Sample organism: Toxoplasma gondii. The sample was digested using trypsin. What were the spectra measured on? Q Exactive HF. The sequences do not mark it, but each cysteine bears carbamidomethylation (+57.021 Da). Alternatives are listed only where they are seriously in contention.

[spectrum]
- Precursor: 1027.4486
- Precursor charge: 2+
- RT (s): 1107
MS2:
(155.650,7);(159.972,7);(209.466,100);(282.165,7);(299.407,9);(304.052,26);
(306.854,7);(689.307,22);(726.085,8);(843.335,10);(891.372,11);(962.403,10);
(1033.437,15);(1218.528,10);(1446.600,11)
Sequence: YLTTEGGNGQAASDGPSDGEK
Match confidence: 90%
Modified residues: none; Precursor mass error: -2.2 ppm; Explained intensity: 31%; Bonds covered: 6 of 20; Source protein: CS domain-containing protein (TGME49_290730, S8G8H6); Residues: 350-370; Species: Toxoplasma gondii; Measured neutral mass: 2052.883 Da; Stretches of unproven order: Y1-E5, G6-N8, G9-Q10, S13-D14, G15-K21
Annotated peaks:
- 689.307: y7
- 891.372: y9
- 962.403: y10
- 1033.437: y11
- 1218.528: y13
- 1446.600: y16